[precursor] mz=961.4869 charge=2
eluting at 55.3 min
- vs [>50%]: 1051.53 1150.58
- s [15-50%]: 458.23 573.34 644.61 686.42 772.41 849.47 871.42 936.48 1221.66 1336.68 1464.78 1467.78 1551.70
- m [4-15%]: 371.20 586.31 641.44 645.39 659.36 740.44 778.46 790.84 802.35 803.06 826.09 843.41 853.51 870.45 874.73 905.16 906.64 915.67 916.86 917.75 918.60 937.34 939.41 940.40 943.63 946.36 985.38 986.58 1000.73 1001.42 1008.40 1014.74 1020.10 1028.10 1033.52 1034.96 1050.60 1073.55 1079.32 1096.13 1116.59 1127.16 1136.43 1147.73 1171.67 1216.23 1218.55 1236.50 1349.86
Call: VLELMDAVDSYIDSPVR (99%)
Formula: C84H136N20O29S; Theoretical neutral mass: 1920.9503 Da; Error: +4.7 ppm; Bond coverage: 12 of 16; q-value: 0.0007; Taxon: Mesomycoplasma hyopneumoniae; Observed mass: 1920.959 Da; Order not shown by the fragments: V1-E3, P15-R17
Peak assignments: 371.20: y3; 458.23: y4; 573.34: y5; 586.31: b5; 686.42: y6; 772.41: b7; 790.84: y14 2+; 843.41: a8; 849.47: y7; 853.51: b8-H2O; 871.42: b8; 918.60: y8-H2O; 936.48: y8; 937.34: y8 isotope; 986.58: b9; 1033.52: y9-H2O; 1051.53: y9; 1073.55: b10; 1150.58: y10; 1218.55: b11-H2O; 1221.66: y11; 1236.50: b11; 1336.68: y12; 1349.86: b12; 1464.78: b13; 1467.78: y13; 1551.70: b14

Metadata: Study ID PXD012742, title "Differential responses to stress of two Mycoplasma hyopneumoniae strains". The study's record names Mesomycoplasma hyopneumoniae J and Mesomycoplasma hyopneumoniae 7448. Sample details: strain: 7448; treatment: control (no stress). Digested with trypsin. These are CID spectra acquired on LTQ Orbitrap Elite. The fragment scans are low resolution (about ±0.5 m/z).